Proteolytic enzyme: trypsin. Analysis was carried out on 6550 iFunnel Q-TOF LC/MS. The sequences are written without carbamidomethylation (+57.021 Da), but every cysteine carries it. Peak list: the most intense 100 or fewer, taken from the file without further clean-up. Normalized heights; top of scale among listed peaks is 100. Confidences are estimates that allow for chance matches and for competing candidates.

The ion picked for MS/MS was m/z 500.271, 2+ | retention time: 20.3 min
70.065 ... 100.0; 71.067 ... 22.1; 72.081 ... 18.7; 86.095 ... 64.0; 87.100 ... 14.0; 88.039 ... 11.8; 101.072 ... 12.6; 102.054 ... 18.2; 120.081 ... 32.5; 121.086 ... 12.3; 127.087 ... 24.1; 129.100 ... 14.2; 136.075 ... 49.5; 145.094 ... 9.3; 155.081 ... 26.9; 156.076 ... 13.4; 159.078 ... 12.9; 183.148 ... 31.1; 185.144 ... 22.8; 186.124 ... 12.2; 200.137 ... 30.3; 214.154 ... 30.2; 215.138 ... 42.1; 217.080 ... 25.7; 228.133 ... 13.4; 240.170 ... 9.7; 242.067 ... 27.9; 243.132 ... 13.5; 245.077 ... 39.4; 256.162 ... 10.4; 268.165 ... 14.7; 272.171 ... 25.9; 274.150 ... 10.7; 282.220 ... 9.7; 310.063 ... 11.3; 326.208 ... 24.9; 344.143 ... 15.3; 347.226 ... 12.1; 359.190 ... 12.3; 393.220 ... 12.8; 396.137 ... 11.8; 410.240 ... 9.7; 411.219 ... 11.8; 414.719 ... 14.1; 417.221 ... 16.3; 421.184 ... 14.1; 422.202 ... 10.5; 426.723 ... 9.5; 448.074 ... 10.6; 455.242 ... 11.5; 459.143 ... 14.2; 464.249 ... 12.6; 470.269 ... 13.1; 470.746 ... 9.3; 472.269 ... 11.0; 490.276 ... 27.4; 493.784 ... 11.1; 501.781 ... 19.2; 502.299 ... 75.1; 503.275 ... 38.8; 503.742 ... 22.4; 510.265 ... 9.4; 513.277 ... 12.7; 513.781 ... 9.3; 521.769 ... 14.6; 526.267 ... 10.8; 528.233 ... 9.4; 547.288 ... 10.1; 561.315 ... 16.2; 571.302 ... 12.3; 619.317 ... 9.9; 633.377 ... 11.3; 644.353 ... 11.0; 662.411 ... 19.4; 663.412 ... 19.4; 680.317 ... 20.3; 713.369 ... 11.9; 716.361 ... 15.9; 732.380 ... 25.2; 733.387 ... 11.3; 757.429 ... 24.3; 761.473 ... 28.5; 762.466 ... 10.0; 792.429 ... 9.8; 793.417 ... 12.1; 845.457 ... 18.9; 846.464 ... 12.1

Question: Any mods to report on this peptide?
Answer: None to report.

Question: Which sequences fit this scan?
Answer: GPLGNAPAFR
ID confidence: high, 99%

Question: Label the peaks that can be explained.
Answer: y3 at 393.220; y4 at 490.276; y5 at 561.315; y7 at 732.380; y8 at 845.457; b2 at 155.081; b3 at 268.165; b6 at 510.265; y8-NH3 2+ at 414.719; b5-NH3 at 422.202; a2 at 127.087; a3 at 240.170; immonium P at 70.065; immonium L/I at 86.095; immonium F at 120.081; immonium P isotope at 71.067; immonium L/I isotope at 87.100; y7 isotope at 733.387; y8 isotope at 846.464

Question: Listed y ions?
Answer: y3, y4, y5, y7 and y8.